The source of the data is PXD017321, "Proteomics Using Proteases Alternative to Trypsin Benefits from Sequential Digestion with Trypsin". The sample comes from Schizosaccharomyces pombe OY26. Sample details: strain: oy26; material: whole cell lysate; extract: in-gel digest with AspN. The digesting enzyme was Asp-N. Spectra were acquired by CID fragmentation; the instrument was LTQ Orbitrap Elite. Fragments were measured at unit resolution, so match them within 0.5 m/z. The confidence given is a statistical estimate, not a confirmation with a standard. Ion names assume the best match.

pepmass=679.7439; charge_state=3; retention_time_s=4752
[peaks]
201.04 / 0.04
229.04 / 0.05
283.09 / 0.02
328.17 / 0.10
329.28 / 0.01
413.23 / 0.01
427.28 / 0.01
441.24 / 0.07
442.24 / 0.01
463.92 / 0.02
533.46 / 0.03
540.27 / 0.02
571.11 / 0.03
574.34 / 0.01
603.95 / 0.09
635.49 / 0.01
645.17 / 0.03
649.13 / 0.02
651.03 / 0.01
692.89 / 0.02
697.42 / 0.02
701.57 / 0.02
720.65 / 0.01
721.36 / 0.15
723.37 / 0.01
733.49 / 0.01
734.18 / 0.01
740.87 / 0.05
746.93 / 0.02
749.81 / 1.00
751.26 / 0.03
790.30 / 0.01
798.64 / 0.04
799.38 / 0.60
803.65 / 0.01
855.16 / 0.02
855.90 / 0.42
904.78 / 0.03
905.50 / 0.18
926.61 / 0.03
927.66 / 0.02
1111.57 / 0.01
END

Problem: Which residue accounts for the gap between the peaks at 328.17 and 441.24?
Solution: It works out to 113.07, which fits leucine or isoleucine (L/I) (residue mass 113.08).

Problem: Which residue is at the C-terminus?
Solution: The residue is serine (S).

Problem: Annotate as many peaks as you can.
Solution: 701.57 -> y6 | 926.61 -> y8 +PK | 463.92 -> y8(2+) | 649.13 -> y11(2+) +TRI | 692.89 -> y12(2+) +S | 721.36 -> y13(2+) +G | 749.81 -> y14(2+) +G | 799.38 -> y15(2+) +V | 855.90 -> y16(2+) +L | 905.50 -> y17(2+) +V | 603.95 -> y17(3+) | 229.04 -> b2 +DI | 328.17 -> b3 +V | 441.24 -> b4 +L | 201.04 -> a2 | 442.24 -> b4 isotope | 927.66 -> y8 isotope

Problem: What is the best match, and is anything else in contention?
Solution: DIVLVGGSTRIPKVQRLVS (very high, 99%)

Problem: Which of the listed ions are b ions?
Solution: b2, b3 and b4.

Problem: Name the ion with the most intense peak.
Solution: Assignment for m/z 749.81: y14(2+), i.e. the last 14 residues (GGSTRIPKVQRLVS), charge 2+.